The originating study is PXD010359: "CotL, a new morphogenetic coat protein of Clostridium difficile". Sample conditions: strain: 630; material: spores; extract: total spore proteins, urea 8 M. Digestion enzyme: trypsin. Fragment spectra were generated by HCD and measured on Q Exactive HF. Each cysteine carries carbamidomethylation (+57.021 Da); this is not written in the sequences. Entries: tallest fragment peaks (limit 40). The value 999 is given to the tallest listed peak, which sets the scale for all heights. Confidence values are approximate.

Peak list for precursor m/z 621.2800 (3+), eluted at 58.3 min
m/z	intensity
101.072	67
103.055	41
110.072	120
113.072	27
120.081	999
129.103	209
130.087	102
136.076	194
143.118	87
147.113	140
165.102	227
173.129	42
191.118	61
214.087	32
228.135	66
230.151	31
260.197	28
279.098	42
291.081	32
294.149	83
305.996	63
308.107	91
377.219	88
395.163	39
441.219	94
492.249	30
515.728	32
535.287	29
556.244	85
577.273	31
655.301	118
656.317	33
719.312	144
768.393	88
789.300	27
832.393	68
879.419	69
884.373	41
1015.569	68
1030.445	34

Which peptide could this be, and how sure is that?
FCEQHSIQIYDFM(ox)K, 99%

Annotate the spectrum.
120.081 (imm F) | 129.103 (y1-H2O+) | 136.076 (imm Y) | 719.312 (y5+) | 147.113 (y1+) | 110.072 (imm H) | 130.087 (y1-NH3+) | 441.219 (y3+) | 308.107 (b2+) | 768.393 (y6-CH4SO+) | 377.219 (y3-CH4SO+) | 556.244 (y4+) | 294.149 (y2+) | 832.393 (y6+) | 101.072 (imm Q) | 279.098 (internal-YD) | 884.373 (b7-H2O+) | 1030.445 (b8+) | 515.728 (b8++) | 230.151 (y2-CH4SO+) | 492.249 (y4-CH4SO+) | 789.300 (b6+)

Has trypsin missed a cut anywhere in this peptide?
No missed sites.